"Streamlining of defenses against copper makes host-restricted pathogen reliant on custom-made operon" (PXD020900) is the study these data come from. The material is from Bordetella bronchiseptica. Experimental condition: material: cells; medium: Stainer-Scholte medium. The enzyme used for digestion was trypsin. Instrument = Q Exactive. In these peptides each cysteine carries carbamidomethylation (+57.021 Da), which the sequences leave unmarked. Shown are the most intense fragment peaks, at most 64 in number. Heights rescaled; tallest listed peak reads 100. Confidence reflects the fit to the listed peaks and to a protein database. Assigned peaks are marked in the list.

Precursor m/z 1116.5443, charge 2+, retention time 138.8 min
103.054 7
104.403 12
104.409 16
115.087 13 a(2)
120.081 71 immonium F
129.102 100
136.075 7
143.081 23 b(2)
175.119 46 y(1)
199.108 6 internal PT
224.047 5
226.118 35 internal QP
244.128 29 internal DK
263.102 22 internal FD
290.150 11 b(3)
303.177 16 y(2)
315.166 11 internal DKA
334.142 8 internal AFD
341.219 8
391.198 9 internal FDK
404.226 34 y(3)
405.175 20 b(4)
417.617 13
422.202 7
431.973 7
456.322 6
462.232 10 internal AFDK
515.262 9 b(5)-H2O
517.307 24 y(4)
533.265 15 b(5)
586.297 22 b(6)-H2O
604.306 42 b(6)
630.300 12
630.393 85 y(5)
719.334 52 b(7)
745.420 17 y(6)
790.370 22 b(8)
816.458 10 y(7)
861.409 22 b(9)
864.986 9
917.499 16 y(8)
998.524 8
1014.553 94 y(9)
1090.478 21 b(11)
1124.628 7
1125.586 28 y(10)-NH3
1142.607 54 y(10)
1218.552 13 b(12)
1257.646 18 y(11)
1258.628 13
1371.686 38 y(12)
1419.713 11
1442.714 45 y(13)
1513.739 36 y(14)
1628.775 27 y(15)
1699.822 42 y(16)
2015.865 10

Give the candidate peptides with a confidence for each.
AAFDKADAANDQPTADLLTQR [confident]

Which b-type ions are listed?
b2, b3, b4, b5, b6, b7, b8, b9, b11 and b12.

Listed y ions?
y1, y2, y3, y4, y5, y6, y7, y8, y9, y10, y11, y12, y13, y14, y15 and y16.

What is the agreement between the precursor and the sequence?
The m/z should be 1116.5482 in theory, so the error is -3.5 ppm.

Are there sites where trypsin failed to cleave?
It contains 1, located after K5.